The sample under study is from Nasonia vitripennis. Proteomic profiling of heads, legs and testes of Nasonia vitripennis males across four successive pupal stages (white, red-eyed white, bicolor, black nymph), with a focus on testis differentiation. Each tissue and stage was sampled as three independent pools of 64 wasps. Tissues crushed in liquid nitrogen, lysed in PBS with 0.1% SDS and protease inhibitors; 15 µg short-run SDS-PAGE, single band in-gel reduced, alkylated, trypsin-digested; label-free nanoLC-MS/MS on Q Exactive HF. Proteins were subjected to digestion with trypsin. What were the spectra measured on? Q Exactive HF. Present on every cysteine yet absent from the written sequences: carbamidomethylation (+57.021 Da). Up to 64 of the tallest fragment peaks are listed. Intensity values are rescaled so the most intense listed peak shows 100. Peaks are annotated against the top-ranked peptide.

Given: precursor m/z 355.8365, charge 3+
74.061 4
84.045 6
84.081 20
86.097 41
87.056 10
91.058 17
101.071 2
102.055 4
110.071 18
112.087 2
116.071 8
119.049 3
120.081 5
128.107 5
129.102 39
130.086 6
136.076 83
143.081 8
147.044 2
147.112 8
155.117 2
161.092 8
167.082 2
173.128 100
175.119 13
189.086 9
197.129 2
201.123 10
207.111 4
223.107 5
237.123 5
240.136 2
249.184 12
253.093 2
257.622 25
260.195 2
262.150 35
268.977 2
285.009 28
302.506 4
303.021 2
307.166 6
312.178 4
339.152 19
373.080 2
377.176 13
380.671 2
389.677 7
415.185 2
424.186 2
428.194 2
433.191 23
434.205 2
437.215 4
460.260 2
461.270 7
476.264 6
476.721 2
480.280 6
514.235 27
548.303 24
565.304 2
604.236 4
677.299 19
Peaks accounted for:
  74.061 imm(T)
  86.097 imm(L/I)
  110.071 imm(H)
  112.087 imm(R-NH3)
  136.076 imm(Y)
  161.092 internal ST-CO
  173.128 a2
  175.119 y1
  189.086 internal ST
  201.123 b2
  253.093 internal HD
  257.622 y4 2+
  262.150 y2
  339.152 y5 2+
  377.176 y3
  380.671 y6-H2O 2+
  389.677 y6 2+
  424.186 y7-H2O 2+
  433.191 y7 2+
  514.235 y4
  677.299 y5
Proposed peptide: SLSTYHDSR - 0.99
Formula: C44H68N14O17; Monoisotopic mass: 1064.4887 Da; Mass error: -1.0 ppm; Backbone bonds with an ion: 7 of 8; Measured neutral mass: 1064.488 Da